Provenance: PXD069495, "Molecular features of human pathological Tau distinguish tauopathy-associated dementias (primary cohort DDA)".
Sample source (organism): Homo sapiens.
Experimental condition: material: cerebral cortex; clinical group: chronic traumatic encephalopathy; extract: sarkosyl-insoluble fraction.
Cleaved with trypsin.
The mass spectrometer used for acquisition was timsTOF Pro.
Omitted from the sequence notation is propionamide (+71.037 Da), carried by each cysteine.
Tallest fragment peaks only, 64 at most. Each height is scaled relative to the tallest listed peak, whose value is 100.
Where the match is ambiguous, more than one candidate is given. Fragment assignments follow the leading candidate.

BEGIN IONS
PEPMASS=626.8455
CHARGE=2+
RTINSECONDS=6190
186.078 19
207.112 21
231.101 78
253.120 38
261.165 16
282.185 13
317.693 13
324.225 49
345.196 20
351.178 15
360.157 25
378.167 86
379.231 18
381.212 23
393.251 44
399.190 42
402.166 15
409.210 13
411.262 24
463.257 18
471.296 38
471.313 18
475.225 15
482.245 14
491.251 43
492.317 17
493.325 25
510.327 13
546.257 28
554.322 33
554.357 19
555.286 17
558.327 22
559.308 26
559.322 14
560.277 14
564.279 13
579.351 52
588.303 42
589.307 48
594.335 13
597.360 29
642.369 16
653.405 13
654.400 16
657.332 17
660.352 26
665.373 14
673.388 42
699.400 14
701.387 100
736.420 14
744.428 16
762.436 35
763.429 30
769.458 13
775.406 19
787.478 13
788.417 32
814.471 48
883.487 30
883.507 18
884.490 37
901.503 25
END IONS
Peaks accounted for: y2 253.12; y7 762.44; b2 231.10; b3 378.17; b4 491.25; b5 588.30; b6 701.39; b7 814.47; b8 901.50; y7-18 744.43; b3-18 360.16; b8-18 883.49; a4 463.26; a6 673.39; internal PLLS 411.26; internal FLPL 471.30; internal PLLSV 510.33; internal PLLSVS 597.36
Sequence: TEFLPLLSVSF
Conf.: very strong
PTMs: none | Elemental formula: C61H93N11O17 | Theoretical neutral mass: 1251.6751 Da | Share of listed intensity explained: 42% | Bond coverage: 8 of 10 | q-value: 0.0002 | Source protein: Actin-related protein 2/3 complex subunit 1A (ARPC1A, Q92747) | Measured neutral mass: 1251.676 Da | Cleavage: one end was not made by the enzyme